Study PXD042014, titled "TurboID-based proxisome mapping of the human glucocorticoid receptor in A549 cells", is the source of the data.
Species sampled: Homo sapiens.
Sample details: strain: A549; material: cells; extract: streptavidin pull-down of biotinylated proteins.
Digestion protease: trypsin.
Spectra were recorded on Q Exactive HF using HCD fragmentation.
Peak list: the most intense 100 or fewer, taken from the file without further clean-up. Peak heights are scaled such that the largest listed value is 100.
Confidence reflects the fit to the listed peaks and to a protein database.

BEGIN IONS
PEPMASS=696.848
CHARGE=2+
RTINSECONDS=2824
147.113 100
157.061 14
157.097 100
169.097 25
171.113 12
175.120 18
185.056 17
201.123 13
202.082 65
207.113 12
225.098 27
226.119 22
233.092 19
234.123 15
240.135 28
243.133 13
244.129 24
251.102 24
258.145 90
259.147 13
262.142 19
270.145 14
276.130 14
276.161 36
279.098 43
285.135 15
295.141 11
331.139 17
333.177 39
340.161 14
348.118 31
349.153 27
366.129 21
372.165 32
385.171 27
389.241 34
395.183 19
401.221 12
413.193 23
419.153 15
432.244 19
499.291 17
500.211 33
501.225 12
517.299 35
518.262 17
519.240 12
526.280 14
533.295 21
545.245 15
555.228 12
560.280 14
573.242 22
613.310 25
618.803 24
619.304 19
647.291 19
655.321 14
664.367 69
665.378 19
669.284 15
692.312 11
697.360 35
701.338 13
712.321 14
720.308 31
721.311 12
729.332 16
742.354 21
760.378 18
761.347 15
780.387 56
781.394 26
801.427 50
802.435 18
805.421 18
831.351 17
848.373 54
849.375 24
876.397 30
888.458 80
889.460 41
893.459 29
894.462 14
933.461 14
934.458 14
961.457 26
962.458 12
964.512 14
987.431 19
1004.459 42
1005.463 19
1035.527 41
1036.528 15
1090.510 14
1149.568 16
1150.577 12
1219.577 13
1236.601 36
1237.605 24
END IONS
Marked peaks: 147.11 -> y1+ +K, 389.24 -> y3+ +IE, 517.30 -> y4+ +Q, 664.37 -> y5+ +F, 801.43 -> y6+ +H, 401.22 -> y6++, 888.46 -> y7+ +S, 1035.53 -> y8+ +F, 518.26 -> y8++, 1149.57 -> y9+ +N, 1236.60 -> y10+ +S, 618.80 -> y10++, 157.10 -> b2+ +GV, 244.13 -> b3+ +S, 729.33 -> b7+, 876.40 -> b8+ +F, 1004.46 -> b9+ +Q, 258.15 -> y2-H2O+, 499.29 -> y4-H2O+, 1219.58 -> y10-NH3+, 226.12 -> b3-H2O+, 340.16 -> b4-H2O+, 987.43 -> b9-NH3+, 701.34 -> a7+, 202.08 -> SN internal, 225.10 -> SH internal, 243.13 -> IE internal, 285.14 -> HF internal, 331.14 -> SNF-H2O internal, 349.15 -> SNF internal, 372.17 -> FSH internal, 413.19 -> HFQ internal, 526.28 -> HFQI internal, 259.15 -> y2-H2O+ 13C, 619.30 -> y10++ 13C, 802.44 -> y6+ 13C, 889.46 -> y7+ 13C, 1005.46 -> b9+ 13C, 1036.53 -> y8+ 13C, 1150.58 -> y9+ 13C, 1237.61 -> y10+ 13C
Candidate sequences:
1. GVSNFSHFQIEK: very high, 99%
Share of listed intensity explained: 52% | Cleavages seen: 9 of 11 | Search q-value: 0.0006 | From protein: Aldo-keto reductase family 1 member B10 (AKR1B10, O60218) | Protein's organism: Homo sapiens | Peptide ends: one end was not made by the enzyme | Order taken from the database: G1-V2, I10-E11